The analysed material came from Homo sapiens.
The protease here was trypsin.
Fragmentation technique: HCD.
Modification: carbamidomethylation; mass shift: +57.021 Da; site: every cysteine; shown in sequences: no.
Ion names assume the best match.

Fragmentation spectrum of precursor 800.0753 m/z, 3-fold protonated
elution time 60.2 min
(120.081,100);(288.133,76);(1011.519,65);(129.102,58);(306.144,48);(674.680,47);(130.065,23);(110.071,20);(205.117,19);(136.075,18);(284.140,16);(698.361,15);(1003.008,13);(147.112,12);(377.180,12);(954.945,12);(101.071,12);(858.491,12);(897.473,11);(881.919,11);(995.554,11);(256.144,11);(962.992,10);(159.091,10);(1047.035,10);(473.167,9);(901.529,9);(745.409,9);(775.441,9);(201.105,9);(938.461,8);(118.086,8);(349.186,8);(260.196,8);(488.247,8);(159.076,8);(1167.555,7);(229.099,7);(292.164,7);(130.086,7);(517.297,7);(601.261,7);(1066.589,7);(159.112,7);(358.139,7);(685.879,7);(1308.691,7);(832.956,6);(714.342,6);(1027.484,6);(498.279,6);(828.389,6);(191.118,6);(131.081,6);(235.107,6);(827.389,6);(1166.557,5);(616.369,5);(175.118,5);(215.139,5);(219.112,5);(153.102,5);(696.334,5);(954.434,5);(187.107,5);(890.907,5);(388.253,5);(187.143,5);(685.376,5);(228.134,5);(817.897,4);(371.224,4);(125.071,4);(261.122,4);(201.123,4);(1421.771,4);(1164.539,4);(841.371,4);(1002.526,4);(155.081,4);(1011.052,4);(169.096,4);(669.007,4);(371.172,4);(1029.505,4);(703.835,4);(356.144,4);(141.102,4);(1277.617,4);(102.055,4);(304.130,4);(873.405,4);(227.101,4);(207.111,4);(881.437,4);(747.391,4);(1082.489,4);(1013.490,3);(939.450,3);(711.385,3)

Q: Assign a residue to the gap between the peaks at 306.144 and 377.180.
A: The gap equals 71.036 and corresponds to alanine (A), which has a residue mass of 71.037.

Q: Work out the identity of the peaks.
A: 147.112 y1; 260.196 y2; 388.253 y3; 517.297 y4; 616.369 y5; 745.409 y6; 858.491 y7; 995.554 y8; 498.279 y8^2; 1066.589 y9; 1308.691 y11; 1421.771 y12; 711.385 y12^2; 775.441 y13^2; 832.956 y14^2; 897.473 y15^2; 962.992 y16^2; 1011.519 y17^2; 1047.035 y18^2; 698.361 y18^3; 159.076 b2; 306.144 b3; 377.180 b4; 129.102 y1-H2O; 130.086 y1-NH3; 371.224 y3-NH3; 1003.008 y17-NH3^2; 288.133 b3-H2O; 131.081 a2; 349.186 a4; 141.102 internal-AP-CO; 169.096 internal-AP; 191.118 internal-FA-CO; 201.105 internal-PM-CO; 207.111 internal-SF-CO; 219.112 internal-FA; 228.134 internal-LN; 229.099 internal-PM; 235.107 internal-SF; 358.139 internal-PME; 473.167 internal-PMED; 601.261 internal-PMEDK; 101.071 imm Q; 102.055 imm E; 110.071 imm H; 120.081 imm F

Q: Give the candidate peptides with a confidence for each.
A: ASFAPMEDKLNQAHLEVQ(+0.98)QLK (prob. 95%); ASFAPMEDKLNQAHLEVQQ(+0.98)LK (prob. 5%)
Positional isomers that this scan does not fully resolve.